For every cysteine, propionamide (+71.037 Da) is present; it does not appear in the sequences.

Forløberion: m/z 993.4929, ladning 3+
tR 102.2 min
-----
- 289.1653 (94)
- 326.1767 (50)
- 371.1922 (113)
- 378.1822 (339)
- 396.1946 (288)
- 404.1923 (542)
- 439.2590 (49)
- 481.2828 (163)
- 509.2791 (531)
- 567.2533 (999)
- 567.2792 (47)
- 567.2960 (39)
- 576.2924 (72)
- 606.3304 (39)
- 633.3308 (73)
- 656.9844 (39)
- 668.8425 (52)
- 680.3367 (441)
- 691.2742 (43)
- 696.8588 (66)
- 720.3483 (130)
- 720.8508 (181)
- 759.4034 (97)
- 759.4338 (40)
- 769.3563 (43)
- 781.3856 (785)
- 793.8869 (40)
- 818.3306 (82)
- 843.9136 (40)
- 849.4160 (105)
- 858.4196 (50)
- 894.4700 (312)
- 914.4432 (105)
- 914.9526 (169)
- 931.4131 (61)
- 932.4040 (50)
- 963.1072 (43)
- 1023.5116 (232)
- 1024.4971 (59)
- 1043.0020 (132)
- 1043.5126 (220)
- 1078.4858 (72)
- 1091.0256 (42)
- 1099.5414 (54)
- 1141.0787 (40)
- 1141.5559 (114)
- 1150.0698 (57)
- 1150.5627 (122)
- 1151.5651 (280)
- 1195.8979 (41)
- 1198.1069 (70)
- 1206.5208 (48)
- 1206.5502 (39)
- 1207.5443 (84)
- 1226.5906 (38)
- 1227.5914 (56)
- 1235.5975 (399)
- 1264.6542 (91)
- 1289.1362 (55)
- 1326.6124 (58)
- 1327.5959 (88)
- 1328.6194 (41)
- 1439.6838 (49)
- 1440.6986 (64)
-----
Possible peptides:
  FTFIPDQSFDQLFQLQEITLYN[+0.9840]NR | 75%
  FTFIPDQSFDQLFQLQEITLYNN[+0.9840]R | 20%
Same sequence; the site is what is uncertain.
From protein: Oligodendrocyte-myelin glycoprotein (OMG, P23515)
Precursor neutral mass: 2977.457 Da
Interpreted peaks under the best match: y2 at 289.1653, internal LQE at 371.1922, b3-H2O at 378.1822, b3 at 396.1946, y3 at 404.1923, a4 at 481.2828, b4 at 509.2791, y4 at 567.2533, y9-H2O++ at 567.2792, y9++ at 576.2924, b5 at 606.3304, y5 at 680.3367, y11++ at 696.8588, y6 at 781.3856, b7 at 849.4160, y7 at 894.4700, y8 at 1023.5116, y9 at 1151.5651, y20-H2O++ at 1226.5906, y20++ at 1235.5975, y10 at 1264.6542, b11 at 1326.6124, b12 at 1439.6838, b12 isotope at 1440.6986

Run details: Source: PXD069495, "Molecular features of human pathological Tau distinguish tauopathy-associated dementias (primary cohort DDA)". The specimen is from Homo sapiens. Sample conditions: material: cerebral cortex; clinical group: Alzheimer disease; extract: sarkosyl-insoluble fraction. Enzymatic digestion was performed using trypsin. Spectrometer: timsTOF Pro.